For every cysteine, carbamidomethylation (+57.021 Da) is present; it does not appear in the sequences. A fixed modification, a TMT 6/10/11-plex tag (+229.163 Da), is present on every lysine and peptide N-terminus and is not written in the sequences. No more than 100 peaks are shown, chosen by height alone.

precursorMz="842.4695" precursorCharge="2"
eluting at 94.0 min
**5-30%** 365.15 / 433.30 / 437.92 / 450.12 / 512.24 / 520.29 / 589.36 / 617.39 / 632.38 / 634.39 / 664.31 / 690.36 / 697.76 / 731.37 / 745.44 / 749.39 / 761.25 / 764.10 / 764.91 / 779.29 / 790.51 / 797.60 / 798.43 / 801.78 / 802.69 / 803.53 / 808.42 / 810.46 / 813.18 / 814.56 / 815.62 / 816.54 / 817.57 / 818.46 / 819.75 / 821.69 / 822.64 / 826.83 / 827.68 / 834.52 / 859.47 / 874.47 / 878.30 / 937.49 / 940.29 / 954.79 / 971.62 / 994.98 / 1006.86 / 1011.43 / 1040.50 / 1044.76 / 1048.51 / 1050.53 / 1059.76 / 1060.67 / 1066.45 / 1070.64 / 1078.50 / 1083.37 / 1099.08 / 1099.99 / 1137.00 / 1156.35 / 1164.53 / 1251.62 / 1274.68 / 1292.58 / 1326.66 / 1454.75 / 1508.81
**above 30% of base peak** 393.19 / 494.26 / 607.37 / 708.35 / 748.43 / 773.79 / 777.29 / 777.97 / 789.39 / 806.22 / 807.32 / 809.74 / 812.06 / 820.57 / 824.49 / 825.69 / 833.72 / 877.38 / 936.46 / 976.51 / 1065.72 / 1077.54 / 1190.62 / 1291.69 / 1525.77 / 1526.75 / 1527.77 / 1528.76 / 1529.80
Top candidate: YTLTVENNSGK (prob. 99%)
Modified residues: only the fixed ones; Cleavages seen: 9 of 10; Protein: Titin (Ttn, A2ASS6); Residues: 30215-30225; Residues the ladder does not order: G10-K11
Ion assignments: 433.30 is y2, 520.29 is y3, 634.39 is y4, 748.43 is y5, 877.38 is y6, 976.51 is y7, 1077.54 is y8, 1190.62 is y9, 1291.69 is y10, 393.19 is b1, 494.26 is b2, 607.37 is b3, 708.35 is b4, 936.46 is b6, 1050.53 is b7, 1164.53 is b8, 1251.62 is b9, 731.37 is y5-NH3, 859.47 is y6-H2O, 1274.68 is y10-NH3, 589.36 is b3-H2O, 690.36 is b4-H2O, 365.15 is a1, 833.72 is parent-H2O^2+, 749.39 is y5 M+1, 878.30 is y6 M+1, 937.49 is b6 M+1, 1078.50 is y8 M+1, 1292.58 is y10 M+1

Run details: The material is from Mus musculus. Enzyme used for proteolysis: trypsin. Note that the data were acquired on Orbitrap Fusion Lumos with CID fragmentation. Fragment masses are of low resolution, good to about 0.5 m/z.